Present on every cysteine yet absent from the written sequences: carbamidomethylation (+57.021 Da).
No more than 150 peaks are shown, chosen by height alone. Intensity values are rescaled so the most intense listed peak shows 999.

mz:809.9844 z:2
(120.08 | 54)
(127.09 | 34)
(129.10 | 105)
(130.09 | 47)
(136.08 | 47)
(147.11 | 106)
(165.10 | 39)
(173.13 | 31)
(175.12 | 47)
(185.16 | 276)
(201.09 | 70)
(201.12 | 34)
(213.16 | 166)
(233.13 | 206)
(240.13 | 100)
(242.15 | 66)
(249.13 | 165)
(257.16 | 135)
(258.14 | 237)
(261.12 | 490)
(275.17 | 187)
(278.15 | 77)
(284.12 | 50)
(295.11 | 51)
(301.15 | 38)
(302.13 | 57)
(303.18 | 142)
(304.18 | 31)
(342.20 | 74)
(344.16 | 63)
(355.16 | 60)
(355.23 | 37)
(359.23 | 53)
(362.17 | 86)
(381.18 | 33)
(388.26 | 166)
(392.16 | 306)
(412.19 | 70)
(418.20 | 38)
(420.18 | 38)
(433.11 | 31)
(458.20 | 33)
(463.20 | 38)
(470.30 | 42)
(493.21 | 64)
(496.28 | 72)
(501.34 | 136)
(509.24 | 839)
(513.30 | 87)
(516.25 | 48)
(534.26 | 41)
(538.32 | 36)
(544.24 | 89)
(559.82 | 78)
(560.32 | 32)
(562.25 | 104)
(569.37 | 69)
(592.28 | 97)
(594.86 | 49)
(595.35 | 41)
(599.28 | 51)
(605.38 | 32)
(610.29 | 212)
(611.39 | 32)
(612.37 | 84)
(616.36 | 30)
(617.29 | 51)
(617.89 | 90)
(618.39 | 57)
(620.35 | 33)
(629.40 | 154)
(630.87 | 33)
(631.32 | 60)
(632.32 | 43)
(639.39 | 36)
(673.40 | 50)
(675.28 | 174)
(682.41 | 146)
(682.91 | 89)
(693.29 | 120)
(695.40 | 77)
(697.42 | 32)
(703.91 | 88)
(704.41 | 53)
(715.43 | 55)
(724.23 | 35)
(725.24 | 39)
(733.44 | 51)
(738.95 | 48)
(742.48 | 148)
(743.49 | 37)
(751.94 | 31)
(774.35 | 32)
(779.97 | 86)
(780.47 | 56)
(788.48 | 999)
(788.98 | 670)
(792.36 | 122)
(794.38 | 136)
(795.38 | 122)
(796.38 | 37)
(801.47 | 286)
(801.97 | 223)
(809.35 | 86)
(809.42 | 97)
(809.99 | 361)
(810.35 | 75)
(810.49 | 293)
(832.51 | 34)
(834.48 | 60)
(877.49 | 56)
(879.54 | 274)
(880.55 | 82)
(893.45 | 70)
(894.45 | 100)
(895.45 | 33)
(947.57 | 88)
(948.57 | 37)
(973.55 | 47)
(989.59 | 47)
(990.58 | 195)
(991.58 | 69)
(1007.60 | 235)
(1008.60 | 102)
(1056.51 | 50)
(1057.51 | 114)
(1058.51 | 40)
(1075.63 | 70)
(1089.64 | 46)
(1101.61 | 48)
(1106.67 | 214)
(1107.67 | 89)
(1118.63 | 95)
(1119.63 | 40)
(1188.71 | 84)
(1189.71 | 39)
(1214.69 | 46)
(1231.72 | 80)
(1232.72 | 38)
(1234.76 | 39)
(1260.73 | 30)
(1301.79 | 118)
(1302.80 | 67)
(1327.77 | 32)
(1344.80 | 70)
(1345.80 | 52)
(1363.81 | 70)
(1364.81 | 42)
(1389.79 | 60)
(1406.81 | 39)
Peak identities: y1 +K (147.11); y2 +Q (275.17); y3 +L (388.26); y4 +L (501.34); y5 +Q (629.40); y6 +I (742.48); y7 +H (879.54); y8 +Q (1007.60); y9 +V (1106.67); y10++ +K(+43.01) (639.39); y11 +E (1406.81); y11++ (703.91); b2 +VI (213.16); b3 +E (342.20); b4 +K(+43.01) (513.30); b5 +V (612.37); b7 +QH (877.49); b8 +I (990.58); b9 +Q (1118.63); b9++ (559.82); b10 +L (1231.72); b10++ (616.36); b11 +L (1344.80); y1-H2O (129.10); y1-NH3 (130.09); y2-H2O (257.16); y2-NH3 (258.14); y9-NH3 (1089.64); y10-NH3 (1260.73); y10-NH3++ (630.87); y11-NH3 (1389.79); y11-NH3++ (695.40); y12-NH3++ (751.94); b4-NH3 (496.28); b5-NH3 (595.35); b8-NH3 (973.55); b9-NH3 (1101.61); b10-NH3 (1214.69); b11-NH3 (1327.77); a2 (185.16); p-NH3++ (801.47); p++ (809.99); internal IQL (355.23); b9++ iso1 (560.32); y11++ iso1 (704.41); y6 iso1 (743.49); p-NH3++ iso1 (801.97); p++ iso1 (810.49); y7 iso1 (880.55); b8 iso1 (991.58); y8 iso1 (1008.60); y9 iso1 (1107.67); b9 iso1 (1119.63); b10 iso1 (1232.72); b11 iso1 (1345.80)
ID: VIEK(+43.01)VQHIQLLQK - 0.85 / (+43.01)-VIEKVQHIQLLQK - 0.05
Chemical formula: C73H127N21O20
Matched intensity: 39%
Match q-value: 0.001
Protein match: Fibrinogen alpha chain (FGA, P02671)
Location: 145-157
Organism: Homo sapiens

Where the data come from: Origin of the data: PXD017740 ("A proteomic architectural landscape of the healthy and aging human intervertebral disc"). The sample analysed here came from Homo sapiens. Sample conditions: material: intervertebral disc; extract: 4M guanidine hydrochloride extract, tryptic peptides; fraction: high pH reversed-phase fraction 2. Peptides were generated by digestion with trypsin. Spectra from Orbitrap Fusion Lumos, fragmentation method HCD.